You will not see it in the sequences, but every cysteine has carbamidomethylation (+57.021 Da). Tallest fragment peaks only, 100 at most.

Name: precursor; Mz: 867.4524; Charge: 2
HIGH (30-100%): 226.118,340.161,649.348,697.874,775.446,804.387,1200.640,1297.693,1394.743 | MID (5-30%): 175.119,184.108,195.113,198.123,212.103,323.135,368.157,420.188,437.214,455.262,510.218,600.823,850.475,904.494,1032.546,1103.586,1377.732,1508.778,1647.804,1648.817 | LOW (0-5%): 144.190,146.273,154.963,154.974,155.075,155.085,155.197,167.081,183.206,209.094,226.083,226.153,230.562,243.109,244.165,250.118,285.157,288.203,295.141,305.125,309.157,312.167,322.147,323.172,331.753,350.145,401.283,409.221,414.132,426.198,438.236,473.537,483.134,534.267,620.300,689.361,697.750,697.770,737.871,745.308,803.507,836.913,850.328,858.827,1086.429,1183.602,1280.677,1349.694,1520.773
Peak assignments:
y12	1394.74
y12^2+	697.87
y11^2+	649.35
y11	1297.69
b3	340.16
b2	226.12
y10	1200.64
y6	775.45
y13	1508.78
y1	175.12
b4	437.21
y10^2+	600.82
y8	1032.55
y7	904.49
int. NP-28	184.11
a2	198.12
b3-17	323.14
int. NP	212.10
int. PP	195.11
y9	1103.59
b4-17	420.19
int. QN	243.11
int. PPPAQE	620.30
b5	534.27
y3	401.28
y12-17^2+	689.36
y10-17	1183.60
a4	409.22
a3	312.17
y2	288.20
b3-18	322.15
int. PAQE	426.20
int. NPP	309.16
b2-17	209.09
Best hit: PQNPPPAQEPNYLLR
Match probability: 99%
Modifications: none | Elemental formula: C78H120N22O23 | Calculated mass: 1732.8897 Da | Mass error: +0.3 ppm | Taxon: Bdellovibrio bacteriovorus | Measured neutral mass: 1732.890 Da | Residues the ladder does not order: P1-Q2, P10-Y12

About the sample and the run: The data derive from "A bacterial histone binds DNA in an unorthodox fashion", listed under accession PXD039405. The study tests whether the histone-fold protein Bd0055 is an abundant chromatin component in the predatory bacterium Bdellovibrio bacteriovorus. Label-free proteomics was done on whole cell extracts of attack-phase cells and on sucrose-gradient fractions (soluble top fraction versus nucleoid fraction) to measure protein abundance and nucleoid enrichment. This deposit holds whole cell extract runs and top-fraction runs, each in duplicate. The protein sample was treated with trypsin for digestion. Fragmentation: HCD.